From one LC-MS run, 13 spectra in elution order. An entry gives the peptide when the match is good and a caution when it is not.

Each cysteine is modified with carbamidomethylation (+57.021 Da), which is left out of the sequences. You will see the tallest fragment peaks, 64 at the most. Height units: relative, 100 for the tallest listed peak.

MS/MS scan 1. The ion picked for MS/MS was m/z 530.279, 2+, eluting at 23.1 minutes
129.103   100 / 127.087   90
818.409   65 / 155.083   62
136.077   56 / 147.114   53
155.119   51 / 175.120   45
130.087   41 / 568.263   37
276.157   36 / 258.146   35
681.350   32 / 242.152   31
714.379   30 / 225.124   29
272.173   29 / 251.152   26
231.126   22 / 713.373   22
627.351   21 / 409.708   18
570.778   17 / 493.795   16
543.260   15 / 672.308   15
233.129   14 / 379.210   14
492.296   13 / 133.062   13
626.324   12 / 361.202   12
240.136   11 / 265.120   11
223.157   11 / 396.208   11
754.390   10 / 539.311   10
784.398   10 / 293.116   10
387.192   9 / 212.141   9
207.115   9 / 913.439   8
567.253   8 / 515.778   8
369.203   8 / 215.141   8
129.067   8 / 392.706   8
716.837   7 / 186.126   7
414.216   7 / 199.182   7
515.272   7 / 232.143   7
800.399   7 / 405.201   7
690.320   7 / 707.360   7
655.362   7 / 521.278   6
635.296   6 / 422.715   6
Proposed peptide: [Delta:H(2)C(2)]-SKHLYEEK, probability 85%
Intensity explained: 53%
Ion assignments: 147.114 -> y1; 276.157 -> y2; 405.201 -> y3; 568.263 -> y4; 681.350 -> y5; 818.409 -> y6; 409.708 -> y6 2+; 242.152 -> b2; 379.210 -> b3; 492.296 -> b4; 655.362 -> b5; 784.398 -> b6; 392.706 -> b6 2+; 913.439 -> b7; 129.103 -> y1-H2O; 130.087 -> y1-NH3; 258.146 -> y2-H2O; 387.192 -> y3-H2O; 800.399 -> y6-H2O; 225.124 -> b2-NH3; 361.202 -> b3-H2O; 521.278 -> p-H2O 2+; 223.157 -> internal HL-CO; 251.152 -> internal HL; 265.120 -> internal YE-CO; 293.116 -> internal YE; 414.216 -> internal HLY; 543.260 -> internal HLYE; 136.077 -> immonium Y

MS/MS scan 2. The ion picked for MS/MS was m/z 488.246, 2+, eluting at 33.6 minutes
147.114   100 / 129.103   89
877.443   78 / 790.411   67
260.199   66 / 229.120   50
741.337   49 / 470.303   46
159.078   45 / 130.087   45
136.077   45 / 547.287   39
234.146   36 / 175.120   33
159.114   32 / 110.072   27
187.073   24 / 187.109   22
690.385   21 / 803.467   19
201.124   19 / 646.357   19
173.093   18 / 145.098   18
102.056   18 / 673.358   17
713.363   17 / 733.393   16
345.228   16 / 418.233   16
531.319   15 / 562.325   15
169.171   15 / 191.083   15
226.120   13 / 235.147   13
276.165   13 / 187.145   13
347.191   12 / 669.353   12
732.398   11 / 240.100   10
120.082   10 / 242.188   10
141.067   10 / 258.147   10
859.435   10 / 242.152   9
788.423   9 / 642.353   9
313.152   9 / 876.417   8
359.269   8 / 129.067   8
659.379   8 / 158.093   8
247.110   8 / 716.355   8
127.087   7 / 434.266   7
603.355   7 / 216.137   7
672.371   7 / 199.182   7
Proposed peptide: DAEQLAAEK as its M+1 isotope, probability 99%
Chemical formula: C40H67N11O17
Intensity explained: 28%
Ion assignments: 147.114 -> y1; 347.191 -> y3; 418.233 -> y4; 531.319 -> y5; 659.379 -> y6; 788.423 -> y7; 187.073 -> b2; 129.103 -> y1-H2O; 130.087 -> y1-NH3; 258.147 -> y2-H2O; 642.353 -> y6-NH3; 159.078 -> a2; 102.056 -> immonium E

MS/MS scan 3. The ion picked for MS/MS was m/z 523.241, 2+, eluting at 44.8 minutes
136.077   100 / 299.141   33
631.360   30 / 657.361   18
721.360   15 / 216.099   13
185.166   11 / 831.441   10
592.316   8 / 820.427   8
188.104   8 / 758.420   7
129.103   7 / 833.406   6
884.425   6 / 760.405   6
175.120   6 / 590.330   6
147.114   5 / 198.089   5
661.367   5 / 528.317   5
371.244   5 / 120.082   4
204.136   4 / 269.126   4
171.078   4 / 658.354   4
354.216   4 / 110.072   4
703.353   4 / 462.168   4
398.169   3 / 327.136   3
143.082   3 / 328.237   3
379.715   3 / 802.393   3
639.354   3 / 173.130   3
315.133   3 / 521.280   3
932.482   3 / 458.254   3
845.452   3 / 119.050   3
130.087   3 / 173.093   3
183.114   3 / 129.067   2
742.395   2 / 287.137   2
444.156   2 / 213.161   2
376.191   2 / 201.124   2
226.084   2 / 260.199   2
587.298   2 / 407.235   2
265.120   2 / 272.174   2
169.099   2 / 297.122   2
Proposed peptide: QDSGAEWPR, probability 80%
Ion assignments: 175.120 -> y1; 272.174 -> y2; 458.254 -> y3; 587.298 -> y4; 802.393 -> y7; 226.084 -> b2-H2O; 216.099 -> a2

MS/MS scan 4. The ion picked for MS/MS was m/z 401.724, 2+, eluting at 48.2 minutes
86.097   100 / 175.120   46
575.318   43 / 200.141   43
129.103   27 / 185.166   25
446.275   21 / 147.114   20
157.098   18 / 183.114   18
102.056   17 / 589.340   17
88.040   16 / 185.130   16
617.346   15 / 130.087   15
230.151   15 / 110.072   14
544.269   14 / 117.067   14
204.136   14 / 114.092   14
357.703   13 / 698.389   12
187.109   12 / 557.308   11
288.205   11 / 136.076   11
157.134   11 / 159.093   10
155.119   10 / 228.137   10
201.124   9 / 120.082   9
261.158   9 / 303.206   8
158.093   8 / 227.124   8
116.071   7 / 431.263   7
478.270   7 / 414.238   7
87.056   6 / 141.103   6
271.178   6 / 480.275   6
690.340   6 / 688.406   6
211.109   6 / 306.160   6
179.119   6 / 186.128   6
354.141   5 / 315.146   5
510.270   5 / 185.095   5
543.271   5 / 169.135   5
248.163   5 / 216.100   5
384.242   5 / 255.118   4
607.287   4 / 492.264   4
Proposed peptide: NLESALR, probability 85%
Chemical formula: C33H59N11O12
Intensity explained: 39%
Ion assignments: 175.120 -> y1; 288.205 -> y2; 446.275 -> y4; 575.318 -> y5; 688.406 -> y6; 228.137 -> b2; 158.093 -> y1-NH3; 271.178 -> y2-NH3; 557.308 -> y5-H2O; 211.109 -> b2-NH3; 87.056 -> a1; 200.141 -> a2; 86.097 -> immonium L/I; 102.056 -> immonium E

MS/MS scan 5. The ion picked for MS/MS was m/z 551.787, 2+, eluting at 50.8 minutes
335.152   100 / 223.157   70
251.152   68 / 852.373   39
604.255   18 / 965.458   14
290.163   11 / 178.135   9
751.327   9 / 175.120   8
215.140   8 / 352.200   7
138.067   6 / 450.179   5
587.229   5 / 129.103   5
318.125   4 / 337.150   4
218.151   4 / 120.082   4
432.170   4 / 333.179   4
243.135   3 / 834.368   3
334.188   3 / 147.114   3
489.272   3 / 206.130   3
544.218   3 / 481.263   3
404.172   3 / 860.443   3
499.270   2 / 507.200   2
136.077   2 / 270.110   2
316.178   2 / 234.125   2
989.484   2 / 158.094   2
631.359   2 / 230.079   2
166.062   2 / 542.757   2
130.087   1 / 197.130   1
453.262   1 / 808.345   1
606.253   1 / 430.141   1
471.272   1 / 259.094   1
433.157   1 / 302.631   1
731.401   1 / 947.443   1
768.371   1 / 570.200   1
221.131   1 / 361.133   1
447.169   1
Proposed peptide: IEEELGVN[Deamidated]AK, probability 85%
Chemical formula: C47H79N11O19
Intensity explained: 8%
Ion assignments: 147.114 -> y1; 218.151 -> y2; 333.179 -> y3; 489.272 -> y5; 731.401 -> y7; 860.443 -> y8; 989.484 -> y9; 243.135 -> b2; 129.103 -> y1-H2O; 130.087 -> y1-NH3; 215.140 -> a2

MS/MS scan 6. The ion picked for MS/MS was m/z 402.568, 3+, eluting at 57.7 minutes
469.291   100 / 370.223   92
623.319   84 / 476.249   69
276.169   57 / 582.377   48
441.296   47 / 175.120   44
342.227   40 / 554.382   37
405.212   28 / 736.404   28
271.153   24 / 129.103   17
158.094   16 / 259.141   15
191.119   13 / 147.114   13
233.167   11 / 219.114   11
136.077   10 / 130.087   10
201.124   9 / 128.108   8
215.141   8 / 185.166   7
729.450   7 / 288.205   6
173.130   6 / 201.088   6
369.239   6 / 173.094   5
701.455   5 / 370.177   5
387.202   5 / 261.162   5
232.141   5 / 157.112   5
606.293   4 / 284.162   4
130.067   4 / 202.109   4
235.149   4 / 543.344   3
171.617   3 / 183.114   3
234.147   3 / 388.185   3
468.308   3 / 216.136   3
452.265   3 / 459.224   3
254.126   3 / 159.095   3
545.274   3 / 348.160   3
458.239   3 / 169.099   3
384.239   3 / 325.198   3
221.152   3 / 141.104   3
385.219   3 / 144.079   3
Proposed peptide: RNVVIFAETR as its M+1 isotope, probability 99%
Chemical formula: C53H89N17O15
Intensity explained: 83%
Ion assignments: 175.120 -> y1; 276.169 -> y2; 405.212 -> y3; 476.249 -> y4; 623.319 -> y5; 736.404 -> y6; 271.153 -> b2; 370.223 -> b3; 469.291 -> b4; 235.149 -> b4 2+; 582.377 -> b5; 729.450 -> b6; 158.094 -> y1-NH3; 259.141 -> y2-NH3; 387.202 -> y3-H2O; 388.185 -> y3-NH3; 458.239 -> y4-H2O; 459.224 -> y4-NH3; 606.293 -> y5-NH3; 254.126 -> b2-NH3; 452.265 -> b4-NH3; 342.227 -> a3; 441.296 -> a4; 554.382 -> a5; 701.455 -> a6; 173.094 -> internal AE-CO; 191.119 -> internal FA-CO; 201.088 -> internal AE; 219.114 -> internal FA; 233.167 -> internal IF-CO; 261.162 -> internal IF; 348.160 -> internal FAE

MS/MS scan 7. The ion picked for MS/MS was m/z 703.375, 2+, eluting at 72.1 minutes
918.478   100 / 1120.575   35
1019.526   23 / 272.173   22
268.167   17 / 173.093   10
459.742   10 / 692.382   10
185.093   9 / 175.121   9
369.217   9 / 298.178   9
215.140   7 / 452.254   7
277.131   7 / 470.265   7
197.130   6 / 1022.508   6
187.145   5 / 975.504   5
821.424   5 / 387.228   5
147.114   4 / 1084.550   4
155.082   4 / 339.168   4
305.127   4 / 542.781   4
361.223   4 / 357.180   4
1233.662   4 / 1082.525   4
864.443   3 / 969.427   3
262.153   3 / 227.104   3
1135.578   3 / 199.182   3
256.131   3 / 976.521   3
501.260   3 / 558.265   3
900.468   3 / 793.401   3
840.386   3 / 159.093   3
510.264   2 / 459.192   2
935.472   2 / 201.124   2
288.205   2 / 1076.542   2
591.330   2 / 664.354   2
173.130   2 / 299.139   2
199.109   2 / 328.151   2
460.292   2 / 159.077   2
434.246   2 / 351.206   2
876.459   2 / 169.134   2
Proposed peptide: ATITTPETMVVSR, probability 99%
Chemical formula: C59H104N16O21S
Intensity explained: 67%
Specificity: one end was not made by the enzyme
Ion assignments: 175.121 -> y1; 262.153 -> y2; 361.223 -> y3; 460.292 -> y4; 591.330 -> y5; 692.382 -> y6; 821.424 -> y7; 918.478 -> y8; 459.742 -> y8 2+; 1019.526 -> y9; 510.264 -> y9 2+; 1120.575 -> y10; 1233.662 -> y11; 173.093 -> b2; 387.228 -> b4; 900.468 -> y8-H2O; 501.260 -> y9-H2O 2+; 155.082 -> b2-H2O; 268.167 -> b3-H2O; 369.217 -> b4-H2O; 470.265 -> b5-H2O; 187.145 -> internal TI-CO; 197.130 -> internal TI-H2O; 199.109 -> internal TP; 215.140 -> internal TI; 227.104 -> internal PE; 328.151 -> internal TPE; 459.192 -> internal PETM; 558.265 -> internal PETMV

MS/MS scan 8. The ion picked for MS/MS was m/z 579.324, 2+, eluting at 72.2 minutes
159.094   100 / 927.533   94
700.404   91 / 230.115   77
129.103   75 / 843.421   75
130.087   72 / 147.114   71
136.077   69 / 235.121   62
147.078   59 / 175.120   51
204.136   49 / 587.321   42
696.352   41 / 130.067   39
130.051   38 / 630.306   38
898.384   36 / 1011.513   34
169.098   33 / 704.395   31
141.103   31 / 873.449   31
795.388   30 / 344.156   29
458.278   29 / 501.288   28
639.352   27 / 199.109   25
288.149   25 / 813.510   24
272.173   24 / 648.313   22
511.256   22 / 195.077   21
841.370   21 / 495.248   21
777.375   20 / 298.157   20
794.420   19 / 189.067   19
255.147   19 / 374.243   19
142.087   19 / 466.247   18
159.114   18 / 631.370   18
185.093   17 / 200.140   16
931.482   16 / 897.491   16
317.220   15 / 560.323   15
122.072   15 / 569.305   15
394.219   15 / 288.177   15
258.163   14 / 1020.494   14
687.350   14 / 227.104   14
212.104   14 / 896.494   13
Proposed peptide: TQNILESVPR as its M+1 isotope, probability 99%
Chemical formula: C49H85N15O17
Intensity explained: 23%
Ion assignments: 175.120 -> y1; 272.173 -> y2; 458.278 -> y4; 587.321 -> y5; 700.404 -> y6; 927.533 -> y8; 230.115 -> b2; 344.156 -> b3; 255.147 -> y2-NH3; 569.305 -> y5-H2O; 212.104 -> b2-H2O

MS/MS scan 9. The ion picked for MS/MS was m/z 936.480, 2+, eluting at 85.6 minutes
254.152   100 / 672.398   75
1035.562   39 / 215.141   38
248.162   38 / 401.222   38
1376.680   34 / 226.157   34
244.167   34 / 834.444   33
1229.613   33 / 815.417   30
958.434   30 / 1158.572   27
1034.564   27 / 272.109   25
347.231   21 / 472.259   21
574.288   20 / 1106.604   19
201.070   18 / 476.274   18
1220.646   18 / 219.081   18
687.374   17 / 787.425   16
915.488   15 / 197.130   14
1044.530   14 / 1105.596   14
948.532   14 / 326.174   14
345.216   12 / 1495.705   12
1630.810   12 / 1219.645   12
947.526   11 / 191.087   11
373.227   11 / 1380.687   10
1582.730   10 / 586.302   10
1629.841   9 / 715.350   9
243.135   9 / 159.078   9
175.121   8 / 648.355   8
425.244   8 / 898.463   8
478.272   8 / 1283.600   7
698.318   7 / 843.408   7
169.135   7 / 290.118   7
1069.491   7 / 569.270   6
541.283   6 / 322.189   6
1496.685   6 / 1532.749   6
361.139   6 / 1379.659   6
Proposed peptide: ELPK[Formyl]FANEQDPVEVTK, probability 90%
Chemical formula: C83H130N20O29
Intensity explained: 42%
Ion assignments: 248.162 -> y2; 347.231 -> y3; 476.274 -> y4; 672.398 -> y6; 787.425 -> y7; 915.488 -> y8; 1044.530 -> y9; 1158.572 -> y10; 1229.613 -> y11; 1376.680 -> y12; 815.417 -> y14 2+; 243.135 -> b2; 898.463 -> y8-NH3; 478.272 -> b4-H2O; 1379.659 -> b12-NH3; 215.141 -> a2; 326.174 -> internal PVE; 401.222 -> internal PK[Formyl]F; 425.244 -> internal PVEV; 472.259 -> internal PK[Formyl]FA; 586.302 -> internal PK[Formyl]FAN; 715.350 -> internal PK[Formyl]FANE

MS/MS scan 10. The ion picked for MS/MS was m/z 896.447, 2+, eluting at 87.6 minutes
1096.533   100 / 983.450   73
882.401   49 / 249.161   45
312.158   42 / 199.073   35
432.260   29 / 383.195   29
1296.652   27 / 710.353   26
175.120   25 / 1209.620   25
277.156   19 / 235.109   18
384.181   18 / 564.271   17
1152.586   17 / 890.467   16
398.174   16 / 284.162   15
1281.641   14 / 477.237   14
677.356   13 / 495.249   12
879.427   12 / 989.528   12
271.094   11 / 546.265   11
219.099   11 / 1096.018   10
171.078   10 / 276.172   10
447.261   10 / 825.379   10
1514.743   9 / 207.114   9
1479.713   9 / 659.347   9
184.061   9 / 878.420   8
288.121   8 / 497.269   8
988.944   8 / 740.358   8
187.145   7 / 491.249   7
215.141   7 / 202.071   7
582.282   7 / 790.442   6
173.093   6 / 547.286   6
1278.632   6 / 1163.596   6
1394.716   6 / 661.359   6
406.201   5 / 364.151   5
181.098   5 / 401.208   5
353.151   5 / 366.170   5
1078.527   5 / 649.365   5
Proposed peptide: YAYIEYVTQK[Acetyl]SDAAK, probability 35%
Ion assignments: 491.249 -> y5; 661.359 -> y6; 890.467 -> y8; 989.528 -> y9; 1152.586 -> y10; 1281.641 -> y11; 1394.716 -> y12; 235.109 -> b2; 398.174 -> b3; 207.114 -> a2

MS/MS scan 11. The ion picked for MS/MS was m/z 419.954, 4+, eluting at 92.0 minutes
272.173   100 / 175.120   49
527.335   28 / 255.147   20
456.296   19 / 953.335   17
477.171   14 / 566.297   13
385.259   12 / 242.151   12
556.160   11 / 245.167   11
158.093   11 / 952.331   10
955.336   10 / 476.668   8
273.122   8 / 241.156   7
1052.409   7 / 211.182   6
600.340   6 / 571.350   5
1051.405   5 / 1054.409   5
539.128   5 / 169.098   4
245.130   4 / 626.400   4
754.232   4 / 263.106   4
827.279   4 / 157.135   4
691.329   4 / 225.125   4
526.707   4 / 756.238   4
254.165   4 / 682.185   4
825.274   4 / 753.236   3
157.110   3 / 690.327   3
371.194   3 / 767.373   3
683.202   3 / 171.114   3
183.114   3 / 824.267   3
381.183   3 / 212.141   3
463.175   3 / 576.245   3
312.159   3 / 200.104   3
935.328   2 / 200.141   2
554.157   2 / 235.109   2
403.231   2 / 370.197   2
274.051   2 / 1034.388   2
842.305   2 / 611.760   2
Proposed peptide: IQEEEAAQVVAALPR, carrying an iron(III) ion in place of three protons (+52.911 Da) at an undetermined site, probability 90%
Ion assignments: 175.120 -> y1; 272.173 -> y2; 385.259 -> y3; 456.296 -> y4; 527.335 -> y5; 626.400 -> y6; 242.151 -> b2; 371.194 -> b3; 682.185 -> b5; 753.236 -> b6; 824.267 -> b7; 952.331 -> b8; 1051.405 -> b9; 157.110 -> y1-H2O; 158.093 -> y1-NH3; 254.165 -> y2-H2O; 255.147 -> y2-NH3; 225.125 -> b2-NH3; 171.114 -> internal VA; 200.104 -> internal AQ

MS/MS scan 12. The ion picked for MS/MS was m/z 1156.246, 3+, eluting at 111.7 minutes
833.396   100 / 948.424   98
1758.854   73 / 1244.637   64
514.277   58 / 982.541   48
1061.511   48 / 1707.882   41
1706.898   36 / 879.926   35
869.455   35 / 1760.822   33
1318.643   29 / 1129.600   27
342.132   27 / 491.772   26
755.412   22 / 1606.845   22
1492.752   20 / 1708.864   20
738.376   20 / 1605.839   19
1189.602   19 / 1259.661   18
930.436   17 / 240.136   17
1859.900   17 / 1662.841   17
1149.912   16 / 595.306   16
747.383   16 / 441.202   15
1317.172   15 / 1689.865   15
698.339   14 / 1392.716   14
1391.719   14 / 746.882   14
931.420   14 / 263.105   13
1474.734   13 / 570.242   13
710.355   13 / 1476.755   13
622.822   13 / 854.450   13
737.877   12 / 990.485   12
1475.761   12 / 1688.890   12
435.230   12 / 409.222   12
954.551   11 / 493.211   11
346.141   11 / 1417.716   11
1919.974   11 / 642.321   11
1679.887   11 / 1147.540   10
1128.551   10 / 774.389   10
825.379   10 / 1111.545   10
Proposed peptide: RLEENINIFDFTLTPDEVEKIN[Deamidated]GFDTHTR as its M+2 isotope, probability 90%
Chemical formula: C153H234N40O52
Intensity explained: 75%
Ion assignments: 514.277 -> y4; 833.396 -> y7; 948.424 -> y8; 1061.511 -> y9; 1189.602 -> y10; 595.306 -> y10 2+; 1318.643 -> y11; 1417.716 -> y12; 1758.854 -> y15; 879.926 -> y15 2+; 1859.900 -> y16; 642.321 -> b5; 755.412 -> b6; 869.455 -> b7; 435.230 -> b7 2+; 982.541 -> b8; 491.772 -> b8 2+; 1129.600 -> b9; 1244.637 -> b10; 622.822 -> b10 2+; 1391.719 -> b11; 1492.752 -> b12; 746.882 -> b12 2+; 1605.839 -> b13; 1706.898 -> b14; 738.376 -> b6-NH3; 1474.734 -> b12-H2O; 737.877 -> b12-H2O 2+; 1688.890 -> b14-H2O; 1689.865 -> b14-NH3; 1149.912 -> p-NH3 3+; 263.105 -> internal FD; 342.132 -> internal PDE; 441.202 -> internal PDEV; 570.242 -> internal PDEVE; 698.339 -> internal PDEVEK; 747.383 -> b12 2+ isotope; 1392.716 -> b11 isotope; 1606.845 -> b13 isotope

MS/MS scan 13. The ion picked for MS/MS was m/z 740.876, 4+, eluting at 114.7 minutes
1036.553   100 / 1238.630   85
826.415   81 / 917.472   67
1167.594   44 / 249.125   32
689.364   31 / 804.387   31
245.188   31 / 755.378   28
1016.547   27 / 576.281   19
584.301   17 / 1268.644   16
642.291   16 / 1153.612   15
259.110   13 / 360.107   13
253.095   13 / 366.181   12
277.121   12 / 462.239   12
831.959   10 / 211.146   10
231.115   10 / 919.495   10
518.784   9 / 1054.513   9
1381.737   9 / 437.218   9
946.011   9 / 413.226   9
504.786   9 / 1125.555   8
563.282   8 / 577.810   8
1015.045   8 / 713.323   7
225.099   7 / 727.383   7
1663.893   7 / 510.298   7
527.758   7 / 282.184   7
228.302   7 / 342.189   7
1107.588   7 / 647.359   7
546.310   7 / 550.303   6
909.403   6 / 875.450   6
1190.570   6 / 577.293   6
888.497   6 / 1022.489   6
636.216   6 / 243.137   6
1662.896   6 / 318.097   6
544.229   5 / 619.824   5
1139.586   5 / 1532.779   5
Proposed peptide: [Carbamyl]-FSNDEIALHDLPAIIDHVLDISGQER, probability 30%
Ion assignments: 576.281 -> y5; 689.364 -> y6; 804.387 -> y7; 917.472 -> y8; 1016.547 -> y9; 1153.612 -> y10; 1268.644 -> y11; 1381.737 -> y12; 1662.896 -> y15; 831.959 -> y15 2+; 888.497 -> y16 2+; 946.011 -> y17 2+; 282.184 -> internal LPA; 366.181 -> internal LHD; 437.218 -> internal ALHD; 510.298 -> internal PAIID; 647.359 -> internal PAIIDH; 1663.893 -> y15 isotope

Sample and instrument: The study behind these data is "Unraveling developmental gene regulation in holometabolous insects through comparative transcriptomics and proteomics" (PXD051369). organism=Bombyx mori. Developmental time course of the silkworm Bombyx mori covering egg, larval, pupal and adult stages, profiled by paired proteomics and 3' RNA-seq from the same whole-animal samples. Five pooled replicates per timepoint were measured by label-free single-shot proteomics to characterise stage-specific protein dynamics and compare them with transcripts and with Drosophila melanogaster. Cryo-milled whole animals lysed in LDS/DTT, short NuPAGE gel run, in-gel trypsin digestion, C18 StageTips; 50 cm C18 nanoLC, Orbitrap Exploris 480, positive mode, top-20 DDA; MaxQuant LFQ. Sample conditions: material: whole animal; time: egg, freshly laid (white); stage: egg. Enzyme: trypsin. Data were collected with HCD fragmentation on Orbitrap Exploris 480.